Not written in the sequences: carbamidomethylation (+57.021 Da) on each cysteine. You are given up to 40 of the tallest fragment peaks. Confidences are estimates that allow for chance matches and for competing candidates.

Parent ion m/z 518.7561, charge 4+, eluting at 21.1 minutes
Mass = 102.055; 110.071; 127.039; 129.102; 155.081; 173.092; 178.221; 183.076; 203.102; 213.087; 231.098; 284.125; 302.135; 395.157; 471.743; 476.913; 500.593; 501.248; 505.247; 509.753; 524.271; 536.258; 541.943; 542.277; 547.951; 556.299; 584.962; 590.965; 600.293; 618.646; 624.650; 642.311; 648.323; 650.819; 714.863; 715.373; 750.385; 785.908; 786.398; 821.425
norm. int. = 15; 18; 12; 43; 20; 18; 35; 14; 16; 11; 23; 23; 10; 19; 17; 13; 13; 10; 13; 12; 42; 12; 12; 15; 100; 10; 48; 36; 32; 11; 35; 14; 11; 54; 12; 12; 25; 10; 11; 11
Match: EATEAAAKTGAETHERSKQG
P(correct): 99%
Also possible: -
Precursor mass error: +1.1 ppm
Backbone bonds with an ion: 11 of 19
Observed mass: 2070.995 Da
Order not fixed by the main ion series: G10-A11, T13-G20
Explained peaks:
ion	m/z
a1	102.055
immonium H	110.071
a2	173.092
b2-18	183.076
internal TE-28	203.102
internal TE-18	213.087
internal TE	231.098
b3-18	284.125
b3	302.135
y8^2	471.743
y13^3	476.913
y14^3	500.593
b11^2	501.248
y15^3	524.271
y9^2	536.258
y16^3	547.951
y17^3	590.965
y11^2	600.293
y18^3	624.650
y12-17^2	642.311
y19^3	648.323
y12^2	650.819
y13^2	714.863
y14^2	750.385
y15^2	785.908
y16^2	821.425

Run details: Species in the dataset: Hordeum vulgare subsp. vulgare and Komagataella phaffii. The peptides were analyzed without enzymatic digestion. Instrument: Orbitrap Fusion Lumos (fragmentation by HCD).